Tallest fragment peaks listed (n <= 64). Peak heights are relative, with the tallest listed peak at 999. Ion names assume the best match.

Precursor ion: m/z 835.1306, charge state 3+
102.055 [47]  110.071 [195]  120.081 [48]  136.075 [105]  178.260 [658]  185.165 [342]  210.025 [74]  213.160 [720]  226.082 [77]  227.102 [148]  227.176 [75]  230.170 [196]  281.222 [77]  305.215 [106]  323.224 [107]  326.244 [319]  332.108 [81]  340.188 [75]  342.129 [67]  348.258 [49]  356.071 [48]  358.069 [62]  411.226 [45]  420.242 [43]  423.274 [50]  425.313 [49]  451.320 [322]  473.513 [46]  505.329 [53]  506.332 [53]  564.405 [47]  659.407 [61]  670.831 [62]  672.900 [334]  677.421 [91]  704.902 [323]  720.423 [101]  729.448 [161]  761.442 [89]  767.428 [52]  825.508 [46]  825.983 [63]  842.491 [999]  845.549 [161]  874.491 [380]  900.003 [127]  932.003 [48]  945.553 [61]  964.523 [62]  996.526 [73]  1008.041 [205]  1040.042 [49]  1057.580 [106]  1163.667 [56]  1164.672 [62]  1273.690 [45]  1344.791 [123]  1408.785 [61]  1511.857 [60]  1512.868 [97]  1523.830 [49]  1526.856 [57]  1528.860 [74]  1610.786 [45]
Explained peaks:
mz,ion
451.320,y1 +K[TMTpro]
845.549,y5
423.274,y5++
1408.785,y9
704.902,y9++
761.442,y10++ +L
874.491,y12++ +PE
932.003,y13++ +D
996.526,y14++ +E
1040.042,y15++ +S
213.160,b2 +VL
326.244,b3 +I
425.313,b4 +V
1344.791,y9-CH4SO
672.900,y9-CH4SO++
729.448,y10-CH4SO++
842.491,y12-CH4SO++
900.003,y13-CH4SO++
964.523,y14-CH4SO++
1008.041,y15-CH4SO++
185.165,a2
332.108,int(SED)
340.188,int(PEL)
342.129,int(EDP)
102.055,immonium E
136.075,immonium Y
305.215,intact tag
Sequences that fit: {"VLIVSEDPELPYM[Oxidation]RPPLSK[TMTpro]": 0.85, "VLIVSEDPELP[Oxidation]YMRPPLSK[TMTpro]": 0.10}
Modified residues: oxidation on M13 and a TMTpro tag on K19
Theoretical neutral mass: 2502.3728 Da
Precursor mass error: -1.1 ppm
Bonds covered: 10 of 18
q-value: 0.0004
Protein: Apoptosis-inducing factor 1, mitochondrial (Aifm1, Q9Z0X1)
Position in protein: 158-176
Protein's organism: Mus musculus
Neutral mass: 2502.370 Da
Stretches of unproven order: V1-L2, P8-E9, P11-R14, P15-S18

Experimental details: The sample analysed here came from Mus musculus. Sample details: material: heart. The enzyme used for digestion was trypsin. Mass spectrometer: Orbitrap Fusion Lumos. Fragmentation method: HCD.